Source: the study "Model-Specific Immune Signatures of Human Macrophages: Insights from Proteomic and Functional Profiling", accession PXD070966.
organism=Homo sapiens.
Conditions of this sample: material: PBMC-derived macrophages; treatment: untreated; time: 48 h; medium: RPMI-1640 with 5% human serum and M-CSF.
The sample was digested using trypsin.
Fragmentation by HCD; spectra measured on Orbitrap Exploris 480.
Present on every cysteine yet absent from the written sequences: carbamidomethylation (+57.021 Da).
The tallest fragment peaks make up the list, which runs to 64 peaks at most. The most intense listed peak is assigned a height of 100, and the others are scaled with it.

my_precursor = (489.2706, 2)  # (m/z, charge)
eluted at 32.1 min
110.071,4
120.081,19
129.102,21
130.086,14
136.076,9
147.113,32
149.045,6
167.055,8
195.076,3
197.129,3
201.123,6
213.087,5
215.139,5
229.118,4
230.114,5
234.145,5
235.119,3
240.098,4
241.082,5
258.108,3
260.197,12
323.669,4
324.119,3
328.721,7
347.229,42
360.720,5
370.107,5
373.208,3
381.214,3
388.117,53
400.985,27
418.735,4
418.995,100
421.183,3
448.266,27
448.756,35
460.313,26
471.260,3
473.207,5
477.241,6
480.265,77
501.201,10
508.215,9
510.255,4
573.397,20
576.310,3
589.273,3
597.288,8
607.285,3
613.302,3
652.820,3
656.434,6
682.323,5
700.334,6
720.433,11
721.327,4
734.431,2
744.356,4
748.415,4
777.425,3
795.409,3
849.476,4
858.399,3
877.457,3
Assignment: QEM(+15.99)LLSLK (99%)
Modified residues: oxidation on M3
Elemental formula: C42H76N10O14S
Calculated monoisotopic mass: 976.5263 Da
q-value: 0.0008
From protein: Lymphocyte-specific protein 1 (LSP1, P33241)
Taxon: Homo sapiens
Stretches of unproven order: none
Peak assignments:
ion	m/z
parent-H2O 2+	480.27
b3-NH3	388.12
y3	347.23
y1	147.11
y4	460.31
y1-H2O	129.10
y5	573.40
y1-NH3	130.09
y2	260.20
y6	720.43
b4-NH3	501.20
y6-CH4SO 2+	328.72
internal-LS	201.12
b6-H2O	700.33
y6-CH4SO	656.43
y6 2+	360.72
a2	230.11
b2-NH3	241.08
y7	849.48
b2-H2O	240.10
b5-H2O	613.30
b2	258.11